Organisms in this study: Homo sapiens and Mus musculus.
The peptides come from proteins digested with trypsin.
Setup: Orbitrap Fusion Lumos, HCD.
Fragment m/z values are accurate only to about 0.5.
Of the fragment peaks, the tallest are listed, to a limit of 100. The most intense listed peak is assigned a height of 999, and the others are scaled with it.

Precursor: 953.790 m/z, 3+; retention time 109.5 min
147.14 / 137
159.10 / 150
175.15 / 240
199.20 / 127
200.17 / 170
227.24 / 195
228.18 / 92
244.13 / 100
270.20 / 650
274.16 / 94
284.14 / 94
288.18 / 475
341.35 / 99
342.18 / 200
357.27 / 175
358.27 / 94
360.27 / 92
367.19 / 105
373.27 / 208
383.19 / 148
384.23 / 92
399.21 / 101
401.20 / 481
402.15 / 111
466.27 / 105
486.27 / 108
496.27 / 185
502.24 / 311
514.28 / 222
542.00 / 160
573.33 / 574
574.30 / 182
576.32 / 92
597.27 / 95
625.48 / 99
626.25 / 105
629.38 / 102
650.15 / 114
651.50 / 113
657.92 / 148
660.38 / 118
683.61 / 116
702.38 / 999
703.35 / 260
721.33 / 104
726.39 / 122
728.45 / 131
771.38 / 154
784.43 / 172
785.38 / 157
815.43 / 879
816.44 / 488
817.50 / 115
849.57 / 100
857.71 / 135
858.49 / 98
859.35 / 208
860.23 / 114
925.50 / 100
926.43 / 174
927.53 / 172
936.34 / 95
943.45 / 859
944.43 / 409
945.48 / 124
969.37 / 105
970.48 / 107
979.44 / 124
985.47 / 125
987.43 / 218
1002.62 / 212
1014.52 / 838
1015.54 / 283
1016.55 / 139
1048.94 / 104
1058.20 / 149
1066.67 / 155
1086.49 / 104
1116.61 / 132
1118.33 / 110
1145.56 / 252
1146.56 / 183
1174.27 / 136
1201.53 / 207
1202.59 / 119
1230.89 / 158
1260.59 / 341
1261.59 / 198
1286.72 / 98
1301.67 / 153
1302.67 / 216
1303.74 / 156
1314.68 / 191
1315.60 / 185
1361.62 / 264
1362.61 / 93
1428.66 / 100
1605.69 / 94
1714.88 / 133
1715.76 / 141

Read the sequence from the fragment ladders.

The precursor appears at m/z 953.790 with charge 3+; its neutral mass is 2858.348 Da.

The y ladder begins at 19.018 (water plus a proton) and is read from the C-terminus:
y1 175.15: +156.13 = R
y2 274.16: +99.01 = V
y3 502.24: +228.08 = C(+125.05)
y4 573.33: +71.09 = A
y5 702.38: +129.05 = E
y6 815.43: +113.05 = L/I
y7 943.45: +128.02 = K/Q
y8 1014.52: +71.07 = A
y9 1145.56: +131.04 = M
y10 1260.59: +115.03 = D
y11 1361.62: +101.03 = T
y13 1605.69: +244.07 = a gap that may be D + E, or F + P, or L/I + M, or M(+15.99) + P (this step gives no order)
Final y -> MH+: 1253.67 = a gap (residues unknown)

In the b series, reading runs from the N-terminus and begins at a proton (1.007):
b 288.18: +287.17 = a gap that may be M + R, or T + W (this step gives no order)
b 401.20: +113.02 = L/I
b 514.28: +113.08 = L/I
b 629.38: +115.10 = D
b 728.45: +99.07 = V
b 1714.88: +986.43 = a gap (residues unknown)

From b 728.45, y 1605.69 and the neutral mass: 526.22 = a gap (residues unknown)

Result: (287.17 Da)LLDV(526.22 Da)(244.07 Da)TDMA(K/Q)LEAC(nem)VR, incomplete where a mass is shown. L stands for leucine or isoleucine, which have the same mass.

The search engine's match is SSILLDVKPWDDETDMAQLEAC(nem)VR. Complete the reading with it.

287.17 Da is SSI, whose residues add up to 287.148.
526.22 Da is KPWD, whose residues add up to 526.254.
244.07 Da is DE, whose residues add up to 244.070.
Calculated mass 2858.347 Da; observed 2858.348 Da.

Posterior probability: 99%
Interpreted peaks:
a2 147.14
imm(W) 159.10
y1 175.15
b3-H2O 270.20
y2 274.16
b3 288.18
a4 373.27
b4 401.20
b4 isotope 402.15
y3 502.24
b5 514.28
y4 573.33
y4 isotope 574.30
b6 629.38
y5 702.38
y5 isotope 703.35
b7 728.45
y6 815.43
y6 isotope 816.44
y7-NH3 926.43
y7 943.45
y7 isotope 944.43
y16^2 1002.62
y8 1014.52
y8 isotope 1015.54
y17^2 1066.67
y9 1145.56
y9 isotope 1146.56
y10 1260.59
y10 isotope 1261.59
y21^2 1286.72
y11 1361.62
y11 isotope 1362.61
y13 1605.69
b15 1714.88
b15 isotope 1715.76